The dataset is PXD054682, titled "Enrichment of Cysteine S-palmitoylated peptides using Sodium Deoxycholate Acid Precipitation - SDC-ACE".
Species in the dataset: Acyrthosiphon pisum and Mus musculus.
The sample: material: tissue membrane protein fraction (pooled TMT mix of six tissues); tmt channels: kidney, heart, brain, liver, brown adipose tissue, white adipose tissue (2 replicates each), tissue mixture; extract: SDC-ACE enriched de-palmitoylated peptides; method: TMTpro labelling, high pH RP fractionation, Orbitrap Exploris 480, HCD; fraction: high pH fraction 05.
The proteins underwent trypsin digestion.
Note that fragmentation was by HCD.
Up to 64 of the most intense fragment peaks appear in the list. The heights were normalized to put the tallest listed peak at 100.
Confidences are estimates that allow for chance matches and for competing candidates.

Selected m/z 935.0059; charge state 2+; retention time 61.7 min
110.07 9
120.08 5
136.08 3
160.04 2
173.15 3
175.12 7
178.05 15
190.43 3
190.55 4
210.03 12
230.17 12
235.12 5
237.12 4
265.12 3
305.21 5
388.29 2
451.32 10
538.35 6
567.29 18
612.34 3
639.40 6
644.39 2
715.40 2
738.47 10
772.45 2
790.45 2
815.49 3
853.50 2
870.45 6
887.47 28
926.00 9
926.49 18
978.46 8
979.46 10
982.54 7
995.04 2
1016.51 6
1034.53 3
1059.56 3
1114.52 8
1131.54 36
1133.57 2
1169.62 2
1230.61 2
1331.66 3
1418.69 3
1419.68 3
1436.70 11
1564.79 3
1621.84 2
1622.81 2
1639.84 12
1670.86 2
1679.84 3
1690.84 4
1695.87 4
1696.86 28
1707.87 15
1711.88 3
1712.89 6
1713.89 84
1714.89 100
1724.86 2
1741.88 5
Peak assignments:
  120.08 imm F
  305.21 whole tag
  451.32 y1
  538.35 y2
  639.40 y3
  644.39 b6
  738.47 y4
  772.45 b7
  853.50 y5
  870.45 b8-NH3
  887.47 b8
  926.00 precursor-H2O++
  926.49 precursor-NH3++
  982.54 y6
  1016.51 b9
  1114.52 b10-NH3
  1131.54 b10
  1230.61 b11
  1331.66 b12
  1418.69 b13
  1695.87 y13-NH3
  1712.89 y13
What it could be: {"RIGIFGQDEDVTSK(+304.21)": "confident, 99%"}
Monoisotopic mass: 1867.9964 Da; Error: +0.4 ppm; Share of listed intensity explained: 30%; Source protein: Sarcoplasmic/endoplasmic reticulum calcium ATPase 2 (Atp2a2, O55143); Observed mass: 1867.997 Da